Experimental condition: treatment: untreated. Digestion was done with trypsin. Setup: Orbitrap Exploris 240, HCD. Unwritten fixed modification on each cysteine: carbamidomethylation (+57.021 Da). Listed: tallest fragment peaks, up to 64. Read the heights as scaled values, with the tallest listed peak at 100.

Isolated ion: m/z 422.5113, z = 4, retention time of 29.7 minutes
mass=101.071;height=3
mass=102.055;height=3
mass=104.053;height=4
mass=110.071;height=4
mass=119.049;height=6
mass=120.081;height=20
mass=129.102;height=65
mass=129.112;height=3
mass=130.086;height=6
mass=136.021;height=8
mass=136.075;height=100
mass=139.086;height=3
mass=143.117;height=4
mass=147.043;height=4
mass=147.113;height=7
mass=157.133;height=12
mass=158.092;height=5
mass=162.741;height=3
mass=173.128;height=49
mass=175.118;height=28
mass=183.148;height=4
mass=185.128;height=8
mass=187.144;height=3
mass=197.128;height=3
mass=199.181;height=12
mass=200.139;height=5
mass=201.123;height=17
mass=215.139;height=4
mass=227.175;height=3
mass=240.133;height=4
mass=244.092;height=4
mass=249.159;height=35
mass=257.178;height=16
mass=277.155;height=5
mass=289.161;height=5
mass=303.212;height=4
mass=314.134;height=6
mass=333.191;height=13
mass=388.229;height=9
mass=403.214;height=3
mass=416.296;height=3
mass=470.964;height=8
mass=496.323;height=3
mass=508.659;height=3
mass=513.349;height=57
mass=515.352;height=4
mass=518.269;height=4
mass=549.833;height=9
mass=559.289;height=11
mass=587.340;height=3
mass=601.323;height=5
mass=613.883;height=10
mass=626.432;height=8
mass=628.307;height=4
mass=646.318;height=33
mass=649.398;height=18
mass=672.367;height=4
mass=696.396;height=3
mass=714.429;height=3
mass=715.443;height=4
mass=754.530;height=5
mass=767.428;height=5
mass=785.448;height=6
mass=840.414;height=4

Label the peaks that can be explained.
175.118 y1 +R, 303.212 y2 +K, 416.296 y3 +I, 513.349 y4 +P, 257.178 y4^2+, 626.432 y5 +I, 754.530 y6 +K, 549.833 y9^2+ +DQT, 613.883 y10^2+ +K, 649.398 y11^2+ +A, 470.964 y12^3+ +L, 508.659 y13^3+ +L, 277.155 b2 +YL, 158.092 y1-NH3, 200.139 y3-NH3^2+, 496.323 y4-NH3, 249.159 a2, 157.133 int. LA-CO, 185.128 int. LA, 199.181 int. LL-CO, 227.175 int. LL, 244.092 int. DQ, 101.071 Imm-Q, 129.112 Imm-R, 136.075 Imm-Y

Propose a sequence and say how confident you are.
  YLLAKDQTKIPIKR | 99%

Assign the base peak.
The peak at m/z 136.075 belongs to Imm-Y, i.e. the immonium ion of tyrosine.

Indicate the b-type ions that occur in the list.
b2.

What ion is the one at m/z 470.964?
You are looking at y12^3+ at m/z 470.964, which corresponds to the last 12 residues (LAKDQTKIPIKR), charge 3+.

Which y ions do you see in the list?
y1, y2, y3, y4, y5, y6, y9, y10, y11, y12 and y13.